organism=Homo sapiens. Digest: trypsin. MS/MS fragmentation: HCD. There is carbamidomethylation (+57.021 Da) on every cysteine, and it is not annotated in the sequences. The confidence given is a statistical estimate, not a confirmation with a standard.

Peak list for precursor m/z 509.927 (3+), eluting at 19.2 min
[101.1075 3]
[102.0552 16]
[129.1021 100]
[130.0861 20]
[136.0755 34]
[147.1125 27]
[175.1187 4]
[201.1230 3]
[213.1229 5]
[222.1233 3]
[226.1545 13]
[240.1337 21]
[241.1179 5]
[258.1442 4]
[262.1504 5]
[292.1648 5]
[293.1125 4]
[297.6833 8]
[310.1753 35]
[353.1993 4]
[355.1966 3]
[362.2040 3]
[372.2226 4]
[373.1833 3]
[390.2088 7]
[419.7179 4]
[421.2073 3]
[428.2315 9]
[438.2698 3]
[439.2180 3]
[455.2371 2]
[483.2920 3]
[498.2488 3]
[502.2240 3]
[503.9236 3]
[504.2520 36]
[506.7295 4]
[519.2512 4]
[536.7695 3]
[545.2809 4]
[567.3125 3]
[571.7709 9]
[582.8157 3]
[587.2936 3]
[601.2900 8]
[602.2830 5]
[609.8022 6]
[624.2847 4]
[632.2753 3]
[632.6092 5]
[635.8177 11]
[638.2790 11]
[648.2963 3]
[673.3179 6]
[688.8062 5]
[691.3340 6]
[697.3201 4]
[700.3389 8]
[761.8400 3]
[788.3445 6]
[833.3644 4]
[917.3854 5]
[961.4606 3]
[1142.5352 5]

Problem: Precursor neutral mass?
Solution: (m/z − 1.00728) × 3 = 1526.759 Da.

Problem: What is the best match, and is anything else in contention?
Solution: KEKPKEDAYEYK - 0.99

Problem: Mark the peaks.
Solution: 147.1125 y_1 +K | 310.1753 y_2 +Y | 439.2180 y_3 +E | 602.2830 y_4 +Y | 673.3179 y_5 +A | 788.3445 y_6 +D | 917.3854 y_7 +E | 1142.5352 y_9 +PK | 571.7709 y_9^2 | 635.8177 y_10^2 +K | 700.3389 y_11^2 +E | 258.1442 b_2 +KE | 483.2920 b_4 +KP | 428.2315 b_7^2 +KED | 545.2809 b_9^2 +AY | 609.8022 b_10^2 +E | 691.3340 b_11^2 +Y | 129.1021 y_1-H2O | 130.0861 y_1-NH3 | 292.1648 y_2-H2O | 421.2073 y_3-H2O | 240.1337 b_2-H2O | 241.1179 b_2-NH3 | 297.6833 b_5-NH3^2 | 362.2040 b_6-NH3^2 | 419.7179 b_7-NH3^2 | 455.2371 b_8-NH3^2 | 536.7695 b_9-NH3^2 | 601.2900 b_10-NH3^2 | 101.1075 a_1 | 503.9236 prec-H2O^3 | 504.2520 prec-NH3^3 | 226.1545 KP internal | 293.1125 YE internal | 355.1966 EKP internal | 102.0552 immonium E | 136.0755 immonium Y